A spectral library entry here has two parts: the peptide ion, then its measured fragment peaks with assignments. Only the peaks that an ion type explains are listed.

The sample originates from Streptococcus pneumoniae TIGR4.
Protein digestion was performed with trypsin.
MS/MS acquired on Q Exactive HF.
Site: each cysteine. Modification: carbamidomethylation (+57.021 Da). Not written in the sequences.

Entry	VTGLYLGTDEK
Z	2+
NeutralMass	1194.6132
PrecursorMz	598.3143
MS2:
84.081|18 = Imm-K-NH3
86.097|69 = Imm-L/I
102.055|16 = Imm-E
129.102|38 = y1-H2O
136.076|73 = Imm-Y
147.112|32 = y1
159.077|15 = internal-TG
173.129|98 = a2
183.114|25 = b2-H2O
201.123|49 = b2
240.135|79 = b3-H2O
249.159|16 = internal-LY-CO
258.148|53 = b3
272.161|30 = internal-TGL
276.156|33 = y2
277.155|22 = internal-LY
391.183|31 = y3
549.250|100 = y5
662.332|75 = y6
825.404|70 = y7
995.489|34 = y9
Certainty: high, 99%

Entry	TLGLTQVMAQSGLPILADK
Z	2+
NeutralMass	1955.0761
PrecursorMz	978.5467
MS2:
147.111|11 = y1
183.150|18 = internal-LP-CO
187.145|35 = a2
211.144|12 = internal-LP
212.101|10 = internal-TQ-H2O
215.139|41 = b2
230.114|28 = internal-TQ
254.148|17 = b3-H2O
262.138|13 = y2
272.159|55 = b3
333.176|22 = y3
446.262|28 = y4
656.393|100 = y6
826.496|18 = y8
913.532|24 = y9
1024.579|15 = y10-NH3
1025.537|14 = b10-H2O
1112.636|23 = y11
1243.673|27 = y12
1470.781|14 = y14
Certainty: high, 99%

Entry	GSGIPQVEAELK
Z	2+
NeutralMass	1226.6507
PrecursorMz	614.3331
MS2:
86.097|100 = Imm-L/I
129.103|15 = y1-H2O
130.087|9 = y1-NH3
147.113|20 = y1
184.072|54 = b3-H2O
198.123|10 = internal-PQ-CO
202.084|10 = b3
226.119|45 = internal-PQ
260.196|22 = y2
325.187|24 = internal-PQV
454.227|10 = internal-PQVE
457.255|22 = y8++
460.275|20 = y4
525.268|12 = internal-PQVEA
589.330|14 = y5
654.311|32 = internal-PQVEAE
688.387|27 = y6
913.493|90 = y8
Certainty: high, 99%